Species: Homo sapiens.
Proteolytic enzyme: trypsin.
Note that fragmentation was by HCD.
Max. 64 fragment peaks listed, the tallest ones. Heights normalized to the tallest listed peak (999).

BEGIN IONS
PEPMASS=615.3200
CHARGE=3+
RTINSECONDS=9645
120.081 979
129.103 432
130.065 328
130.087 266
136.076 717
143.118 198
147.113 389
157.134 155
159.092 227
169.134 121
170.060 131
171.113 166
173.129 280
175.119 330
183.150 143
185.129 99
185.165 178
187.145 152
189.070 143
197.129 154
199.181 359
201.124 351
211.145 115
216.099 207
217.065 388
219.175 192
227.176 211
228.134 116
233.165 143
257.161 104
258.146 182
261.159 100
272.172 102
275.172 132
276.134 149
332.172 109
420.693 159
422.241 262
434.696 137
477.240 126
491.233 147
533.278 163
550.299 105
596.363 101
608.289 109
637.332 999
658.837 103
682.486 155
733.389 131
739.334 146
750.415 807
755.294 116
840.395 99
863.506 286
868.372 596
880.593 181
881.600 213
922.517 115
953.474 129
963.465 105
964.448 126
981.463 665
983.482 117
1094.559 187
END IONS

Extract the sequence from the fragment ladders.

Neutral mass 1842.938 Da (precursor m/z 615.3200, 3+).

We read the y series from the C-terminus, starting from water plus a proton (19.018):
y1 147.113: +128.095 = K
y2 275.172: +128.059 = Q
y3 422.241: +147.069 = F
y4 550.299: +128.058 = Q
y5 637.332: +87.033 = S
y6 750.415: +113.083 = L/I
y7 863.506: +113.091 = L/I
MH+ minus the last y ion: 980.44 = unidentified residues

Reading from the N-terminal end, the b series starts at a proton (1.007):
b2 171.113: +170.106 = possibly A + V, or G + L/I
b(n) 608.289: +437.176 = unidentified residues
b(n) 739.334: +131.045 = M
b(n) 868.372: +129.038 = E
b(n) 981.463: +113.091 = L/I

Partial sequence: <gap 170.106><gap 437.176>MELLLSQFQK. L stands for leucine or isoleucine, which have the same mass.

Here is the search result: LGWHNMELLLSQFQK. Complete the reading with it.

LG accounts for the 170.106 gap (calc. 170.106).
WHN accounts for the 437.176 gap (calc. 437.181).
Total: 1842.945 Da calculated, 1842.938 Da from the precursor.

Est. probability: 99%
Annotation:
y1 147.113
y2 275.172
y3 422.241
y4 550.299
y5 637.332
y6 750.415
y7 863.506
b2 171.113
b5 608.289
b6 739.334
b7 868.372
b7++ 434.696
b8 981.463
b8++ 491.233
y1-H2O 129.103
y1-NH3 130.087
y2-H2O 257.161
y2-NH3 258.146
y4-NH3 533.278
y6-NH3 733.389
a2 143.118
a8 953.474
internal-LS-CO 173.129
internal-LL-CO 199.181
internal-LS 201.124
internal-SQ 216.099
internal-LL 227.176
internal-QF 276.134
imm F 120.081
imm W 159.092